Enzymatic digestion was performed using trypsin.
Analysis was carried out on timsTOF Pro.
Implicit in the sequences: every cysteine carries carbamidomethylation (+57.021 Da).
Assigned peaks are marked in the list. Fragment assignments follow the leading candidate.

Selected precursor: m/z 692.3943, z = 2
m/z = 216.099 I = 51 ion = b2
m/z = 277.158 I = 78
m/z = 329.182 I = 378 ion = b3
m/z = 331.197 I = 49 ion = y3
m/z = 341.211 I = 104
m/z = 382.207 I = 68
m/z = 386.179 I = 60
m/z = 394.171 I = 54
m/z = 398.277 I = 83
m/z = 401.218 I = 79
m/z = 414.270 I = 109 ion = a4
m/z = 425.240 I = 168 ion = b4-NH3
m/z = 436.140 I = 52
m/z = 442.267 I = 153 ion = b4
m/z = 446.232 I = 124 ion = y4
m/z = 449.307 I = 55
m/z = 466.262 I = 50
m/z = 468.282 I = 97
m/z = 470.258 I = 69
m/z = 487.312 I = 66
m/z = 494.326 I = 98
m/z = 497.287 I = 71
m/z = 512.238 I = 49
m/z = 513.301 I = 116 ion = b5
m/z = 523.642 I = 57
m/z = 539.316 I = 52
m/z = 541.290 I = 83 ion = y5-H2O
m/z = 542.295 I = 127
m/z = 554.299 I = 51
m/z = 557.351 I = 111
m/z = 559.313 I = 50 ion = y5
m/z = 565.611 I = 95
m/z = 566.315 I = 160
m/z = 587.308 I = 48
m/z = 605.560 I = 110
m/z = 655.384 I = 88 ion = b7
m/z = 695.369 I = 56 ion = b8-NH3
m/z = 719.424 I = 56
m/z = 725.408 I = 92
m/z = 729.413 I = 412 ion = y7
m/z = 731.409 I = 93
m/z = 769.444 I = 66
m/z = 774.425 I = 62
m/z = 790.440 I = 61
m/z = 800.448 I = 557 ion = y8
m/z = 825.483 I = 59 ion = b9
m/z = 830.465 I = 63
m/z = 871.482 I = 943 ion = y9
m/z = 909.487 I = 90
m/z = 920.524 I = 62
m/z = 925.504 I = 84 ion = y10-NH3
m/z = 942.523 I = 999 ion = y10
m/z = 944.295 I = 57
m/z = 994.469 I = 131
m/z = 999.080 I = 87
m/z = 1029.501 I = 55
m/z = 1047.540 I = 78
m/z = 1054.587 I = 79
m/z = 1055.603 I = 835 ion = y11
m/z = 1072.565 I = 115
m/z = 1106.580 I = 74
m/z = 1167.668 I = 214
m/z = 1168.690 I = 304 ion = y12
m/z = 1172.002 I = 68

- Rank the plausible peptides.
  {"TNILAAAGLLDPSK": "99%"}

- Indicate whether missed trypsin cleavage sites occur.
  It has none.